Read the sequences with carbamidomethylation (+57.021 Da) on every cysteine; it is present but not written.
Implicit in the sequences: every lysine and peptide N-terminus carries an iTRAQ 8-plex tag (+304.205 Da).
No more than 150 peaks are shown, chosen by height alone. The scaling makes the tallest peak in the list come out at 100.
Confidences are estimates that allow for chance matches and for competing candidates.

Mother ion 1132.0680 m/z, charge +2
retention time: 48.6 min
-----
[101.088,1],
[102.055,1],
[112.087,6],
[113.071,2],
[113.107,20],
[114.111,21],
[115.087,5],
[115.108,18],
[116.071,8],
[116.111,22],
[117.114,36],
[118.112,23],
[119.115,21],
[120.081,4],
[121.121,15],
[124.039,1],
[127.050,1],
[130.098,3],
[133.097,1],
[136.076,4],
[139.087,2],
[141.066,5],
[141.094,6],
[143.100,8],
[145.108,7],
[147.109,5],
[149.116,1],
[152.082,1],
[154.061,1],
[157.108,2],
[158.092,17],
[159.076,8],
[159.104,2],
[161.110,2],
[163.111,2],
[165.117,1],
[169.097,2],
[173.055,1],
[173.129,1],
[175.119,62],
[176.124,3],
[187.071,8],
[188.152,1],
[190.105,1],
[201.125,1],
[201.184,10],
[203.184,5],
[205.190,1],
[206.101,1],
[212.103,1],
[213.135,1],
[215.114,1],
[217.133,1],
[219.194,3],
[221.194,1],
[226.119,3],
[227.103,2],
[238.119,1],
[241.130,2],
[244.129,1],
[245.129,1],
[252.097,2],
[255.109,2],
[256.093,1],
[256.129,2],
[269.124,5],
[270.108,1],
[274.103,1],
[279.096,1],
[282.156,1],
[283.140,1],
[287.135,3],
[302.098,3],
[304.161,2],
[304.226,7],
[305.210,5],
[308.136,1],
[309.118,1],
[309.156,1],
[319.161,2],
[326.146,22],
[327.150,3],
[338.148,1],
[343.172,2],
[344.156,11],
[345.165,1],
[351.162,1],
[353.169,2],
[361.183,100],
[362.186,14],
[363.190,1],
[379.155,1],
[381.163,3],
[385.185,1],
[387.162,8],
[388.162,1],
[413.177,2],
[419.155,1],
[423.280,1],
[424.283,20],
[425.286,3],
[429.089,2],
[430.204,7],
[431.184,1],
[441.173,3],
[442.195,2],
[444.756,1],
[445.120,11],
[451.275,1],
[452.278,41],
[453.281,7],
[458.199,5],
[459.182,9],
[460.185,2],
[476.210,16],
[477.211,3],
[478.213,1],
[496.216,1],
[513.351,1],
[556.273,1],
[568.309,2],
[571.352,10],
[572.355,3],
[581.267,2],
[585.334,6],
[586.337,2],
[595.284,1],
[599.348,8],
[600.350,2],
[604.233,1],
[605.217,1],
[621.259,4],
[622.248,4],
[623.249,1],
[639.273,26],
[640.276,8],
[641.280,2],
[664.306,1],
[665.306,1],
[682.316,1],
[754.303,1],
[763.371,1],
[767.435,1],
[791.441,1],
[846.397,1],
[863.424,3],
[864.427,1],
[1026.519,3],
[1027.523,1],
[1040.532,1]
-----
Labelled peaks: 175.12 = y1 +R, 304.16 = y2 +E, 361.18 = y3 +G, 476.21 = y4 +N(+0.98), 639.27 = y5 +Y, 754.30 = y6 +D, 452.28 = b1 +F, 599.35 = b2 +F, 767.44 = b4 +PA, 1040.53 = b7 +SAD, 157.11 = y1-18, 158.09 = y1-17, 287.14 = y2-17, 343.17 = y3-18, 344.16 = y3-17, 458.20 = y4-18, 459.18 = y4-17, 621.26 = y5-18, 622.25 = y5-17, 424.28 = a1, 571.35 = a2, 141.07 = AS-18 internal, 159.08 = AS internal, 169.10 = PA internal, 173.06 = N(+0.98)G internal, 173.13 = TV-28 internal, 187.07 = AD internal, 201.13 = TV internal, 217.13 = FP-28 internal, 238.12 = PAS-18 internal, 245.13 = FP internal, 256.09 = SAD-18 internal, 256.13 = PAS internal, 274.10 = SAD internal, 279.10 = DY internal, 302.10 = N(+0.98)GE internal, 430.20 = SADR internal, 442.20 = PASAD internal, 102.06 = imm(E), 112.09 = imm(R-17), 136.08 = imm(Y), 305.21 = intact tag, 113.11 = tag reporter, 114.11 = tag reporter, 115.11 = tag reporter, 116.11 = tag reporter, 117.11 = tag reporter, 118.11 = tag reporter, 119.12 = tag reporter, 121.12 = tag reporter, 176.12 = y1 13C, 345.17 = y3-17 13C, 362.19 = y3 13C, 363.19 = y3 13C2, 425.29 = a1 13C, 453.28 = b1 13C, 460.19 = y4-17 13C, 477.21 = y4 13C, 478.21 = y4 13C2, 572.36 = a2 13C, 600.35 = b2 13C, 623.25 = y5-17 13C, 640.28 = y5 13C, 641.28 = y5 13C2
Candidates, best first:
* FFPASADRTVIDYN(+0.98)GER (prob. 99%)
PTMs: deamidation on N14 | Molecular formula: C94[13C]7H151N26[15N]O32 | Mass error: -0.4 ppm | Explained intensity: 75% | Backbone bonds with an ion: 10 of 16 | Protein match: Protein disulfide-isomerase (P4hb, P04785) | Location: 447-463 | Order not shown by the fragments: P3-A4, S5-D7, R8-I11

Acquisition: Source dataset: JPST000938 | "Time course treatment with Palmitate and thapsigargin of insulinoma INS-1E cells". The sample is from Rattus rattus. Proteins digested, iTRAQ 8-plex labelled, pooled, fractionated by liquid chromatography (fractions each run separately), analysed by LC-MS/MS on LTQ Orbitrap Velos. Recorded for this sample: material: INS-1E insulinoma cells; strain: INS-1E. For digestion, trypsin was used. Instrument and fragmentation method: LTQ Orbitrap Velos, HCD.